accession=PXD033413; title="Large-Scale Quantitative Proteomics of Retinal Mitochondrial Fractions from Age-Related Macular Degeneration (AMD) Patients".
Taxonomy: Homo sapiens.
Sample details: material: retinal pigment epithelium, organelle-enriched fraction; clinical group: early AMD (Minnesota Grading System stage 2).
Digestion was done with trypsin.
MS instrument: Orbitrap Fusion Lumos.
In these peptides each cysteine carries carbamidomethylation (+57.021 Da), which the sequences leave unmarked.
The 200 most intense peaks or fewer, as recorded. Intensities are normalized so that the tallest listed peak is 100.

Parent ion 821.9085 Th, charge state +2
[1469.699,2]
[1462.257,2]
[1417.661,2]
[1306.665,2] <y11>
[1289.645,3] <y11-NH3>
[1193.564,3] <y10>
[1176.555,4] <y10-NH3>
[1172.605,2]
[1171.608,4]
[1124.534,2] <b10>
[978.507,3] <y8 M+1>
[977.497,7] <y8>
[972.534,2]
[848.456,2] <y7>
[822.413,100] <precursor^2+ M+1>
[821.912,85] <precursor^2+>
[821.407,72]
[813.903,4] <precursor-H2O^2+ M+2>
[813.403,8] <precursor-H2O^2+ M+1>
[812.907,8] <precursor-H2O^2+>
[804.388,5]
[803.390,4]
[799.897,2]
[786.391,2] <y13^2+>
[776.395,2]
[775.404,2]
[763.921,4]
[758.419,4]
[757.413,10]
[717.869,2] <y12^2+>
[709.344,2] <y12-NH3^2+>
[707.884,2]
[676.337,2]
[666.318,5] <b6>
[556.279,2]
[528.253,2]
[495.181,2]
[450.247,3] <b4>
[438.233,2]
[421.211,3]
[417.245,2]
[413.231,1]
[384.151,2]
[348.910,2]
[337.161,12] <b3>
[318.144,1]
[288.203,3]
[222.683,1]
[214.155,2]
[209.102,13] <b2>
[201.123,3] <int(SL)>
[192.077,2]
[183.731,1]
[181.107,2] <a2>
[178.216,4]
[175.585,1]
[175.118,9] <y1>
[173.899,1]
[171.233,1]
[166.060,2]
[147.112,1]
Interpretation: AHQITDESLESTRR
Posterior probability: 99%
Elemental formula: C66H111N23O26
Calculated monoisotopic mass: 1641.8071 Da
Share of listed intensity explained: 64%
Bond coverage: 8 of 13
Species: Homo sapiens
Neutral mass: 1641.802 Da
Order not shown by the fragments: T5-D6, S8-E10, S11-R13